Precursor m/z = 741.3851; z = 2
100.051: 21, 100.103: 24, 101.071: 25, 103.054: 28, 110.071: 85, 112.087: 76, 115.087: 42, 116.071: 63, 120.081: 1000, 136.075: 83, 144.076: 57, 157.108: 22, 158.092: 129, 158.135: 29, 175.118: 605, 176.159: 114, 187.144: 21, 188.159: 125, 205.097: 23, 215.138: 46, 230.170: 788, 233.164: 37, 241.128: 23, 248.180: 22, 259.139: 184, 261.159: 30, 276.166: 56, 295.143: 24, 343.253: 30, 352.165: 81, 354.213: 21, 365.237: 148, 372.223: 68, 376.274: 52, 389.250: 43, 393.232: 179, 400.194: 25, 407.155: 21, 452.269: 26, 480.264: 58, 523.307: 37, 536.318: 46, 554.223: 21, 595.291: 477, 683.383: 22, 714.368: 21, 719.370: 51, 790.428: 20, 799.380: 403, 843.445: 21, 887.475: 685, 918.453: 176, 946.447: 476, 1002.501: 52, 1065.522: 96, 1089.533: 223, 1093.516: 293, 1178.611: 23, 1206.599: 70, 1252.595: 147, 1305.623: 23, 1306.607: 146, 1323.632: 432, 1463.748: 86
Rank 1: (+229.16)-YSDFGFFLTR, probability 99%
Mods: a TMT 6/10/11-plex tag on the N-terminus
Formula: C69[13C]4H101N14[15N]O18
Monoisotopic mass: 1480.7554 Da
Precursor error: +0.2 ppm
Matched intensity: 79%
Backbone bonds with an ion: 8 of 9
Source protein: Collagen IV NC1 domain-containing protein (V9GW22)
Position in protein: 1501-1510
Specificity: one end was not made by the enzyme
Order not shown by the fragments: F4-G5
Fragment matches:
imm. R-NH3 112.087
imm. F 120.081
imm. Y 136.075
y1-H2O 157.108
y1-NH3 158.092
y1 175.118
internal LT-CO 187.144
internal FG 205.097
internal LT 215.138
intact tag 230.170
internal FL-CO 233.164
y2-NH3 259.139
internal FL 261.159
y2 276.166
internal FF 295.143
internal FGF 352.165
a1 365.237
y3-NH3 372.223
y3 389.250
b1 393.232
internal SDFG 407.155
a2 452.269
b2 480.264
y4 536.318
b3 595.291
y5 683.383
b5 799.380
y7 887.475
a6 918.453
b6 946.447
y8 1002.501
a7 1065.522
y9 1089.533
b7 1093.516
a8 1178.611
b8 1206.599

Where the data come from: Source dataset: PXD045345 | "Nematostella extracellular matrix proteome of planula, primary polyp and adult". Organism(s): Nematostella vectensis. The peptides result from digestion with trypsin. Data acquired on Q Exactive.